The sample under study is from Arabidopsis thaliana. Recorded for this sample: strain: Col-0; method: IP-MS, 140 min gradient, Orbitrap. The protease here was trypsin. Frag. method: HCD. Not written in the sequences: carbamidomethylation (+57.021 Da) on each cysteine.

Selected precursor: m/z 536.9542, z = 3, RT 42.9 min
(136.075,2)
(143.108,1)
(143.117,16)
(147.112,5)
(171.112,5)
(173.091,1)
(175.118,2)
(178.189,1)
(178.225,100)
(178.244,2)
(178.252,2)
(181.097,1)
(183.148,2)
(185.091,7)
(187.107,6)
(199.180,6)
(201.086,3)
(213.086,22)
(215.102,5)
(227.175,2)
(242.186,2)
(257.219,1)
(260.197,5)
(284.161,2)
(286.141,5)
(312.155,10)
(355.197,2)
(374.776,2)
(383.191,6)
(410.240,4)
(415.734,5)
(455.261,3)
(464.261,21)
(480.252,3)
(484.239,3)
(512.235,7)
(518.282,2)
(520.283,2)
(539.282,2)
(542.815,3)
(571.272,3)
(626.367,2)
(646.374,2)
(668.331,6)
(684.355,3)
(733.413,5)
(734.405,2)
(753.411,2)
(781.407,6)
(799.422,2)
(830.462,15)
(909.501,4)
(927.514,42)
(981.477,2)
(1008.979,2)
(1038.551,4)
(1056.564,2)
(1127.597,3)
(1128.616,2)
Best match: AVPDVAEPPSKEELK [very high]
Modified residues: none; Calculated mass: 1607.8407 Da; Explained intensity: 48%; Measured neutral mass: 1607.841 Da
Assignments:
y1 147.11
y2 260.20
y4 518.28
y5 646.37
y6 733.41
y7 830.46
y7 2+ 415.73
y8 927.51
y8 2+ 464.26
y9 1056.56
y10 1127.60
y13 3+ 480.25
b2 171.11
b4 383.19
y2-H2O 242.19
y8-H2O 909.50
y8-H2O 2+ 455.26
y9-H2O 1038.55
a2 143.12
a4 355.20
internal DVA 286.14
internal VPD 312.16
internal PPSK 410.24
internal PDVAE 512.24
internal PPSKE 539.28
internal PSKEE 571.27
internal PSKEEL 684.36